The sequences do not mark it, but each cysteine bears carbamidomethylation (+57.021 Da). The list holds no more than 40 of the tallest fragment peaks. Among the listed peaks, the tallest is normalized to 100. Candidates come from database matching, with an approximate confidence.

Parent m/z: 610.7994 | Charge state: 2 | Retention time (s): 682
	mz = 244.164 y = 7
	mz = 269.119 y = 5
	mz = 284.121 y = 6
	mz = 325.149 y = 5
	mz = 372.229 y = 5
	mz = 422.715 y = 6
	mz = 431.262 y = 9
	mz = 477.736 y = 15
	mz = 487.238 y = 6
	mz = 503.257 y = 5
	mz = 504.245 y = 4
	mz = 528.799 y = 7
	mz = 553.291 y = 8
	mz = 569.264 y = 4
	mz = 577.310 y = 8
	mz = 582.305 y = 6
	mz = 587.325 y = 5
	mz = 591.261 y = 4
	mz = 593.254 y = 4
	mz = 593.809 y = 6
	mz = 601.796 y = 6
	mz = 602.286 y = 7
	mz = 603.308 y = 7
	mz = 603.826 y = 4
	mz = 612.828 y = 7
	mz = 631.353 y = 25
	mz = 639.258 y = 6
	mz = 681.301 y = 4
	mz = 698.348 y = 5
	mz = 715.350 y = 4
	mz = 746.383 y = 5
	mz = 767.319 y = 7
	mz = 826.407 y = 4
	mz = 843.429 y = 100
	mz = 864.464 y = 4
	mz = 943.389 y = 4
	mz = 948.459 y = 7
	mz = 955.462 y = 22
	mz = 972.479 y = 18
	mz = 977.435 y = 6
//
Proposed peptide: TFEPDAERQK
Assignment confidence: 90%
Monoisotopic mass: 1219.5833 Da
Precursor mass error: +0.8 ppm
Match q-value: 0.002
Measured neutral mass: 1219.584 Da
Peptide ends: one end was not made by the enzyme
Annotation: {"843.429": "y7", "631.353": "y5", "955.462": "y8-NH3", "972.479": "y8", "477.736": "y8-H2O++", "602.286": "p-NH3++", "601.796": "p-H2O++", "284.121": "int(PDA)", "746.383": "y6", "569.264": "int(PDAER)", "826.407": "y7-NH3"}

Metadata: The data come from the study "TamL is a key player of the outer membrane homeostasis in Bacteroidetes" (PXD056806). Sampled organism(s): Flavobacterium johnsoniae. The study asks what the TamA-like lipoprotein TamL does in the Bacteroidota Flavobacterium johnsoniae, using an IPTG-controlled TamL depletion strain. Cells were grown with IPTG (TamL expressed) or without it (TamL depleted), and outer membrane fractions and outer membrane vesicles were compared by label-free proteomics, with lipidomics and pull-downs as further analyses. Sample conditions: medium: CYE medium. The proteins were cleaved with trypsin. Instrument of acquisition: timsTOF Pro.